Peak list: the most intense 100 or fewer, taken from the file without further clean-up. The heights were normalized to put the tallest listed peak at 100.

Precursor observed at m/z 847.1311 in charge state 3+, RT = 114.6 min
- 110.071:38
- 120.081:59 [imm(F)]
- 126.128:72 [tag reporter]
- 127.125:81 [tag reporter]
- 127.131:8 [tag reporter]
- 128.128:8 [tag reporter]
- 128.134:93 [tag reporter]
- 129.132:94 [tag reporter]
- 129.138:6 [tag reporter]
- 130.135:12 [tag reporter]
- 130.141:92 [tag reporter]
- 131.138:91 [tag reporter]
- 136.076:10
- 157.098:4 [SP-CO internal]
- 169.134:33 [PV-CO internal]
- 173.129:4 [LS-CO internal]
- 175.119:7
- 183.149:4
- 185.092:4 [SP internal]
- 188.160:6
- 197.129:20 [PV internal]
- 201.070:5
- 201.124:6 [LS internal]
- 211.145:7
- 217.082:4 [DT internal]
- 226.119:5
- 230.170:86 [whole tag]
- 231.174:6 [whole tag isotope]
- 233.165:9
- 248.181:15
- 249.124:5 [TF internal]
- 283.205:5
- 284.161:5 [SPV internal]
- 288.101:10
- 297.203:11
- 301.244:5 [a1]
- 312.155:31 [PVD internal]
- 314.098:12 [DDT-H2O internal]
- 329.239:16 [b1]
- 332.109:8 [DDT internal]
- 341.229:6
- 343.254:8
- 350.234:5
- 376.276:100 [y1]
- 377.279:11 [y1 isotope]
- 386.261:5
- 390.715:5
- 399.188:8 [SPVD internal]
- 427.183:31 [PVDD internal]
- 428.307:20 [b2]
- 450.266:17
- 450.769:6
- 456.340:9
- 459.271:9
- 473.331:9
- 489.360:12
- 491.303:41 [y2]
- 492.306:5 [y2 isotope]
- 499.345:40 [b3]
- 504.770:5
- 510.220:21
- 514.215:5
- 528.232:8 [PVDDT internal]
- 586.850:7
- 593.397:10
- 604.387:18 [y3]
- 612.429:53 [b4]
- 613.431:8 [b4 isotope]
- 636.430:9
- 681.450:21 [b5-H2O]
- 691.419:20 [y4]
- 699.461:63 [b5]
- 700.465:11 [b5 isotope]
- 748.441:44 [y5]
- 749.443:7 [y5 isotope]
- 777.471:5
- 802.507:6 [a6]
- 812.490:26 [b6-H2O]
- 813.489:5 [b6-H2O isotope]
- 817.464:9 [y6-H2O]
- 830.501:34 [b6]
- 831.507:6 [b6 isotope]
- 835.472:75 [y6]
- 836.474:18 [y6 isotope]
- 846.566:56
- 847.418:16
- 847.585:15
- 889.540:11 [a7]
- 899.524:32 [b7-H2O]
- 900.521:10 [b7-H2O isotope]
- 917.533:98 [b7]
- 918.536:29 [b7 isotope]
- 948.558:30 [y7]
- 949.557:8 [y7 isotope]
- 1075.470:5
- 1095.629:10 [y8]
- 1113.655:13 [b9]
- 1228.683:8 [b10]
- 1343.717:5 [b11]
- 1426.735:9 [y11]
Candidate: (tmt)-VVALSMSPVDDTFISGSLDK(tmt) (99%)
Formula: C107[13C]8H189N23[15N]2O36S
Calculated monoisotopic mass: 2538.3657 Da
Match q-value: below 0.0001
Source protein: WD repeat-containing protein 82 (WDR82, Q6UXN9)
Order not shown by the fragments: P8-V9

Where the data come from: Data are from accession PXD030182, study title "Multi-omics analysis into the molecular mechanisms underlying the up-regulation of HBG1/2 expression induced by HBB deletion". Source organism: Homo sapiens. Conditions of this sample: strain: HUDEP2; material: cells; mixed conditions: wild type and HBB knockout. The protease here was trypsin. Instrument and fragmentation method: LTQ Orbitrap, HCD.